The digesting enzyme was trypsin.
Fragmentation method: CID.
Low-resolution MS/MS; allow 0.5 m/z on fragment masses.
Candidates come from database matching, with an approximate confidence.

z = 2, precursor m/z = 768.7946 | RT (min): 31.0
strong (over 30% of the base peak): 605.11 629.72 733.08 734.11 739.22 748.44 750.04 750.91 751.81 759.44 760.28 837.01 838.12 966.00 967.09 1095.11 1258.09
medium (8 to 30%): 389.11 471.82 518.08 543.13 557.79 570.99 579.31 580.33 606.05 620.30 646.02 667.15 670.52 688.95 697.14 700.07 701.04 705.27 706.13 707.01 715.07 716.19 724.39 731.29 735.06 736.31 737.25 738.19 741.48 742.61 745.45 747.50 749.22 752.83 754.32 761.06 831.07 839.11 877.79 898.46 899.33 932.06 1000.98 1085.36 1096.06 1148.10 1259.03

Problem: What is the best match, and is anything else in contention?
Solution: YDYEECESEGANK
Assignment confidence: 99%

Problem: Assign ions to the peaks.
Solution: y_4 = 389.11 | y_5 = 518.08 | a_4 = 543.13 | b_4 = 570.99 | y_6 = 605.11 | y_11²⁺ = 629.72 | b_5 = 700.07 | b_5 13C = 701.04 | y_7 = 734.11 | p-H2O²⁺ = 759.44 | y_8 = 837.01 | b_7 = 932.06 | y_9 = 966.00 | y_9 13C = 967.09 | y_10 = 1095.11 | y_10 13C = 1096.06 | b_9 = 1148.10 | y_11 = 1258.09 | y_11 13C = 1259.03

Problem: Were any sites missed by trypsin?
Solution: No missed sites.